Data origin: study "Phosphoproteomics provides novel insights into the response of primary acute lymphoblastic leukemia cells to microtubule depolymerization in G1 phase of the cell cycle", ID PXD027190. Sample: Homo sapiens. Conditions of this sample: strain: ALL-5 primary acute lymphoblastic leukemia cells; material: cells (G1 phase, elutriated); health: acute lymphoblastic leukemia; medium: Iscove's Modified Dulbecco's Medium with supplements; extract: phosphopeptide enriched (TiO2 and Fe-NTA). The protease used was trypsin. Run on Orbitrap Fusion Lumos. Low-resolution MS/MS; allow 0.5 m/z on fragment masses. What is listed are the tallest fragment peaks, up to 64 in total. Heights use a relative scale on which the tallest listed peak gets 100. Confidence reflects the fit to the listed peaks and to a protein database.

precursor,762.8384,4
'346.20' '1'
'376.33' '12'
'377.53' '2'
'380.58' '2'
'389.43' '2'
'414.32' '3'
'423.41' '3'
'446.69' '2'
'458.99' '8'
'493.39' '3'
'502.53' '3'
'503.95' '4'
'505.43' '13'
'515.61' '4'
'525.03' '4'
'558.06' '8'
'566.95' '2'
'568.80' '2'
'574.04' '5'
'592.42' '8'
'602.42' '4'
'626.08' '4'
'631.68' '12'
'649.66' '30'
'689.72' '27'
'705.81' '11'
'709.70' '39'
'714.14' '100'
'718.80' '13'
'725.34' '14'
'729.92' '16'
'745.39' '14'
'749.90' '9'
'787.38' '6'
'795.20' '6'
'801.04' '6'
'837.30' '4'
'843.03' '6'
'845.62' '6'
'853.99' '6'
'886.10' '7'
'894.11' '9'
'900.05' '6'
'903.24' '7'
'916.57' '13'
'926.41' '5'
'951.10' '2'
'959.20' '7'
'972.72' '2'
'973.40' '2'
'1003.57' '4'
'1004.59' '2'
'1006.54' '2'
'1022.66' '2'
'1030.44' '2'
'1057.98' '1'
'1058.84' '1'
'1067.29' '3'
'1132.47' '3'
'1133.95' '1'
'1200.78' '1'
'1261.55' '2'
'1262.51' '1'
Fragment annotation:
376.33 → y1
377.53 → y1 isotope
414.32 → b2
458.99 → b8²⁺
503.95 → y7²⁺
505.43 → y2
592.42 → y3
602.42 → b4
649.66 → y4
729.92 → b13-H3PO4²⁺
843.03 → b14²⁺
900.05 → b15²⁺
916.57 → b8
959.20 → y14²⁺
1003.57 → b9
1004.59 → b9 isotope
1006.54 → y7
Plausible peptides:
1. (tmt)-ALTSADGASEEQS(ph)QNDEDNQGSEK(tmt) 98%
Modifications: a TMT 6/10/11-plex tag on the N-terminus, phosphorylation on S13 and a TMT 6/10/11-plex tag on K24; Theoretical neutral mass: 3047.3246 Da; Error: -0.0 ppm; Matched intensity: 27%; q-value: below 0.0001; From protein: Small ribosomal subunit protein mS27 (MRPS27, Q92552); Position in protein: 289-312; Organism: Homo sapiens; Residues the ladder does not order: A1-L2, T3-S4, A5-A8, E11-Q14, D16-E17, D18-Q20